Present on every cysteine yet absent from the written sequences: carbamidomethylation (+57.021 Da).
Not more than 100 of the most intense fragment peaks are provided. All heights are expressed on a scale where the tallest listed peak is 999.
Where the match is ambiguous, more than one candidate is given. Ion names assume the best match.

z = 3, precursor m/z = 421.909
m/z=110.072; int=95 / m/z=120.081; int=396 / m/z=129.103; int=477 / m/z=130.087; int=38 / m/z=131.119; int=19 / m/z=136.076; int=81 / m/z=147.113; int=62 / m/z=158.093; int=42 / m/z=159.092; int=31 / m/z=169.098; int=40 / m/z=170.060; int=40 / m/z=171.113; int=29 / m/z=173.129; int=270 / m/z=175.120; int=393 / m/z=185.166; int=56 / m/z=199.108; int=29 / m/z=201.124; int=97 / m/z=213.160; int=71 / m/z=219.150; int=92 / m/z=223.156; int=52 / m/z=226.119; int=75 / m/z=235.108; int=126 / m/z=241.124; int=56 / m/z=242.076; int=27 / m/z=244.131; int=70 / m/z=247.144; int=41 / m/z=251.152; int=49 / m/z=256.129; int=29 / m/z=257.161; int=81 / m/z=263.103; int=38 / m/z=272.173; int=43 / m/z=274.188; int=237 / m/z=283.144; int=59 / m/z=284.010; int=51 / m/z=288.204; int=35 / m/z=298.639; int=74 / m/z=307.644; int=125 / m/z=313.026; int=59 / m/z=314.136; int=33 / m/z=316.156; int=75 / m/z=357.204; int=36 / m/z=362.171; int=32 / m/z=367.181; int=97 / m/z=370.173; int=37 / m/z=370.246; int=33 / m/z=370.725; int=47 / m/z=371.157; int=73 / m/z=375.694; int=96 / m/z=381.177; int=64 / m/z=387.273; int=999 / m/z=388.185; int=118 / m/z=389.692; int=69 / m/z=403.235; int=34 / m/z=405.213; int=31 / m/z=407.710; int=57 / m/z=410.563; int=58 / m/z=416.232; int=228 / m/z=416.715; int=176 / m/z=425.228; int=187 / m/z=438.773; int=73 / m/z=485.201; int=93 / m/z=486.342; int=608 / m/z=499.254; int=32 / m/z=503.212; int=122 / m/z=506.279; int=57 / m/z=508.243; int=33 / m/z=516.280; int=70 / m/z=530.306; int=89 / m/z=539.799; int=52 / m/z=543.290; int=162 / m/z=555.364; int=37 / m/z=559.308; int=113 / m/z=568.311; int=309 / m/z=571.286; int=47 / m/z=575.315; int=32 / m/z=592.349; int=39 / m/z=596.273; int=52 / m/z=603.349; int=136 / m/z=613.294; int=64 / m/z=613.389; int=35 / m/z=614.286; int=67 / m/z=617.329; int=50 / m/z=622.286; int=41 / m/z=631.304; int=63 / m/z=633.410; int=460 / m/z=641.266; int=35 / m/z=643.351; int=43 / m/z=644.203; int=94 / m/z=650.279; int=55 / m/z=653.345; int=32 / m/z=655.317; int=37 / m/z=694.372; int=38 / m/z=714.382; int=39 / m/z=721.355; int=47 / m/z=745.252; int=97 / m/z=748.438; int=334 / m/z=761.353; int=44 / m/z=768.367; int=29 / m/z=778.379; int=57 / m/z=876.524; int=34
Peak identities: 175.12 -> y1+ +R; 274.19 -> y2+ +V; 387.27 -> y3+ +I; 486.34 -> y4+ +V; 633.41 -> y5+ +F; 748.44 -> y6+ +D; 876.52 -> y7+ +K; 438.77 -> y7++; 539.80 -> y9++ +SD; 568.31 -> y10++ +G; 388.19 -> b4+; 516.28 -> b5+ +K; 631.30 -> b6+ +D; 316.16 -> b6++; 778.38 -> b7+ +F; 389.69 -> b7++; 158.09 -> y1-NH3+; 257.16 -> y2-NH3+; 370.25 -> y3-NH3+; 559.31 -> y10-H2O++; 169.10 -> b2-NH3+; 256.13 -> b3-NH3+; 370.17 -> b4-H2O+; 371.16 -> b4-NH3+; 499.25 -> b5-NH3+; 613.29 -> b6-H2O+; 614.29 -> b6-NH3+; 307.64 -> b6-NH3++; 761.35 -> b7-NH3+; 381.18 -> b7-NH3++; 416.23 -> prec-NH3+++; 185.17 -> int. VI-CO; 213.16 -> int. VI; 219.15 -> int. FV-CO; 235.11 -> int. DF-CO; 244.13 -> int. DK; 247.14 -> int. FV; 263.10 -> int. DF; 362.17 -> int. DFV; 120.08 -> imm F
Proposed sequence: KGSDKDFVIVR - confident, 99%
Mods: none
Molecular formula: C56H94N16O17
Theoretical neutral mass: 1262.6983 Da
Share of listed intensity explained: 58%
Observed mass: 1262.705 Da
Order not shown by the fragments: S3-D4

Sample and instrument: The biological material was derived from Homo sapiens. Fragmentation type: HCD.